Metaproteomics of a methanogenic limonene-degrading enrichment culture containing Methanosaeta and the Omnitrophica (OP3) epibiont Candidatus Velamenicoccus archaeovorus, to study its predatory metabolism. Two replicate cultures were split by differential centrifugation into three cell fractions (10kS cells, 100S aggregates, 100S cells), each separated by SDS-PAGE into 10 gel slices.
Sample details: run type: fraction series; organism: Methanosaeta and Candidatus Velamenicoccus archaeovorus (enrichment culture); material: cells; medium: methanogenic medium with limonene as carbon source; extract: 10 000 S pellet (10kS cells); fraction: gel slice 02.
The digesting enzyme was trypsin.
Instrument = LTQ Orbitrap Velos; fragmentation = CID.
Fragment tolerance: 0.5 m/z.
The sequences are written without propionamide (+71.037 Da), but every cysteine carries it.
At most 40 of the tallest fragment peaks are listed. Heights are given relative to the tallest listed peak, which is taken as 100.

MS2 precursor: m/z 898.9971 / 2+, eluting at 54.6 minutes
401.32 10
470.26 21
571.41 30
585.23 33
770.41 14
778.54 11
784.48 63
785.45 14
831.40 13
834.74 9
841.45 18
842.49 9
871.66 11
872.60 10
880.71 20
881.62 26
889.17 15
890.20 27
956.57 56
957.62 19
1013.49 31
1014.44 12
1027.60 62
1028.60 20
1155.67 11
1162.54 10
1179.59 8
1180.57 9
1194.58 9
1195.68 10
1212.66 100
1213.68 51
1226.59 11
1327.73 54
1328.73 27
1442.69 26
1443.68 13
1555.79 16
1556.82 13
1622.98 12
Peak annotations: 401.32 is y3, 571.41 is y5, 784.48 is y7, 956.57 is y9, 1027.60 is y10, 1155.67 is y11, 1212.66 is y12, 1327.73 is y13, 1442.69 is y14, 1555.79 is y15, 778.54 is y15++, 470.26 is b4, 585.23 is b5, 770.41 is b7, 841.45 is b8, 1013.49 is b10, 1226.59 is b12, 1622.98 is b16, 1194.58 is y12-H2O, 1195.68 is y12-NH3, 890.20 is precursor-H2O++, 785.45 is y7 isotope, 842.49 is b8 isotope, 957.62 is y9 isotope, 1014.44 is b10 isotope, 1028.60 is y10 isotope, 1213.68 is y12 isotope, 1328.73 is y13 isotope, 1443.68 is y14 isotope, 1556.82 is y15 isotope
Proposed sequence: KLLDDGQAGDNVGLLLR (99%)
PTMs: none | Molecular formula: C77H133N23O26 | Theoretical neutral mass: 1795.9792 Da | Precursor error: +0.2 ppm | Share of listed intensity explained: 86% | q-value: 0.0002